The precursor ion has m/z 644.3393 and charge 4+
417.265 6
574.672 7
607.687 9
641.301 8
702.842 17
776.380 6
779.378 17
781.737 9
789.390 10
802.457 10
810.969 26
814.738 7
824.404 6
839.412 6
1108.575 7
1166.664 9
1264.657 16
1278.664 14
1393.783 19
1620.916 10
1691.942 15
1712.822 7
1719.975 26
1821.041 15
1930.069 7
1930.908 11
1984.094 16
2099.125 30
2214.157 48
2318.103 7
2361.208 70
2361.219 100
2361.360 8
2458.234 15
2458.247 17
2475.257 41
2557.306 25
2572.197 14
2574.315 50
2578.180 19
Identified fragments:
- 1166.664: y9
- 1393.783: y12
- 1620.916: y14
- 810.969: y14^2+
- 1719.975: y15
- 1821.041: y16
- 607.687: y16^3+
- 1984.094: y17
- 2099.125: y18
- 2214.157: y19
- 2361.219: y20
- 2475.257: y21
- 802.457: y14-NH3^2+
- 2458.234: y21-NH3
- 2574.315: precursor
ID: VNFDDYTVNLGGLKDHIKEIQR (good, 90%)
Modified residues: none; Theoretical neutral mass: 2573.3238 Da; Explained intensity: 56%; Bond coverage: 10 of 21; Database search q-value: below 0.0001; Taxon: Bos taurus; Measured neutral mass: 2573.328 Da; Stretches of unproven order: N9-L10, G11-L13, K14-R22

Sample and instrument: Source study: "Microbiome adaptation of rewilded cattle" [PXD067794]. The sample was taken from Bos taurus. The sample: material: feces; setting: rewilded free-ranging herd, forest and coastal foraging; extract: microbial cell protein, in-gel tryptic digest. Protease for the digest: trypsin. Spectra were acquired on timsTOF Pro.